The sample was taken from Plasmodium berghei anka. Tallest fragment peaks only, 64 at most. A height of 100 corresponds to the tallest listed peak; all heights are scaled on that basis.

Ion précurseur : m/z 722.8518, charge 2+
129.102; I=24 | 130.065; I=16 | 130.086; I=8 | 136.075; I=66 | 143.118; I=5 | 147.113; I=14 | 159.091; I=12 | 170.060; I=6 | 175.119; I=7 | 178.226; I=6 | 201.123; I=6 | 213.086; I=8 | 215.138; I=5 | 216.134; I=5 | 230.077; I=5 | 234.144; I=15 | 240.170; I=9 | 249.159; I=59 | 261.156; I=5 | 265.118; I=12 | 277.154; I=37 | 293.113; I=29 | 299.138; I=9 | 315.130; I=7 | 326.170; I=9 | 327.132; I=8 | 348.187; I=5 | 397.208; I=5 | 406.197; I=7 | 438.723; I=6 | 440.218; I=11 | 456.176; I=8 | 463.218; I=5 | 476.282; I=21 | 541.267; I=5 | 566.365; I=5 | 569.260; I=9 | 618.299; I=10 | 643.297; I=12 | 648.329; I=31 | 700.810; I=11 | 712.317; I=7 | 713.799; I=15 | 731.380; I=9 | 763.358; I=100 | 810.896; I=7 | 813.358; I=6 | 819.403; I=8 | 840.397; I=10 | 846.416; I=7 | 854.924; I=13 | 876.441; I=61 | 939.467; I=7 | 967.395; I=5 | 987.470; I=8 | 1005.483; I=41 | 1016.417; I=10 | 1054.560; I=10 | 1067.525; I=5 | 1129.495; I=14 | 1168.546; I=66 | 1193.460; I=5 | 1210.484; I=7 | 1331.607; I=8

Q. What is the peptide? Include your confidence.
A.
- LYYEIN[+0.9840]GDTSLR	99%

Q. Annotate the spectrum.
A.
* 136.08 = imm. Y
* 175.12 = y(1)
* 201.12 = int SL
* 249.16 = a(2)
* 265.12 = int YE-CO
* 277.15 = b(2)
* 293.11 = int YE
* 299.14 = int YY-CO
* 327.13 = int YY
* 406.20 = int YEI
* 438.72 = y(8)^2
* 440.22 = b(3)
* 456.18 = int YYE
* 476.28 = y(4)
* 541.27 = a(4)
* 569.26 = b(4)
* 648.33 = y(6)
* 763.36 = y(7)
* 876.44 = y(8)
* 987.47 = y(9)-H2O
* 1005.48 = y(9)
* 1168.55 = y(10)
* 1331.61 = y(11)

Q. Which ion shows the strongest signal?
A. The peak at m/z 763.358 is assigned to y(7), which represents the last 7 residues (NGDTSLR), charge 1+.

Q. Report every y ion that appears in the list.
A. y1, y4, y6, y7, y8, y9, y10 and y11.